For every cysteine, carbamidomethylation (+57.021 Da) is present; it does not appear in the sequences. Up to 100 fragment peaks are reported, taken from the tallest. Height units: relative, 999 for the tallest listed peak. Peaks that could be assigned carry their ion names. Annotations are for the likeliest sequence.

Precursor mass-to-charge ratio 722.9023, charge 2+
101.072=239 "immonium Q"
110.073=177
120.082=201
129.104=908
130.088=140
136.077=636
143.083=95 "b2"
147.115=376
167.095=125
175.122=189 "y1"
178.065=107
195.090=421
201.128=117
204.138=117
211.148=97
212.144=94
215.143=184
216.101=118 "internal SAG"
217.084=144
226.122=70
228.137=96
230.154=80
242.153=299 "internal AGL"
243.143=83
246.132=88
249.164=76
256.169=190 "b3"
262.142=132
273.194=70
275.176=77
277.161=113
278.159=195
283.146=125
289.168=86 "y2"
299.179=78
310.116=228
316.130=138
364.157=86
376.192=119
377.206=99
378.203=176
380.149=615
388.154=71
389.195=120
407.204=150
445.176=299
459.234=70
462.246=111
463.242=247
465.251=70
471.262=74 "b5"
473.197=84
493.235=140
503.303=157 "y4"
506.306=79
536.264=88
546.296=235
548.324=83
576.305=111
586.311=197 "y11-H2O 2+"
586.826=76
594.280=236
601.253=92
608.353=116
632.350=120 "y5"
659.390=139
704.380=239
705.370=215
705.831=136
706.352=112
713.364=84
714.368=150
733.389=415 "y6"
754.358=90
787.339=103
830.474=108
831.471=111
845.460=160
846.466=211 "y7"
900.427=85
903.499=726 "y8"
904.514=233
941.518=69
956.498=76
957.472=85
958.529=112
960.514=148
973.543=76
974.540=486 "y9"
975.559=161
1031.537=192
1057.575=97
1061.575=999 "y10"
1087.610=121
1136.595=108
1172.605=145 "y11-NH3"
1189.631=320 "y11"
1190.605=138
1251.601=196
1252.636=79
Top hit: AAIQSAGLTETLNR, secure
PTMs: none; Calculated mass: 1443.7682 Da; Backbone bonds with an ion: 11 of 13; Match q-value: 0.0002; Protein match: Transforming growth factor-beta-induced protein ig-h3 (TGFBI, Q15582); Residues: 520-533; Organism: Homo sapiens; Measured neutral mass: 1443.790 Da; Peptide ends: one end was not made by the enzyme; Stretches of unproven order: T11-L12

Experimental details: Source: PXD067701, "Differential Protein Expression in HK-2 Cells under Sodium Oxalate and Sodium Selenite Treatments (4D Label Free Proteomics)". The sample was obtained from Homo sapiens. Digest: trypsin. Spectra were recorded on Q Exactive using HCD fragmentation.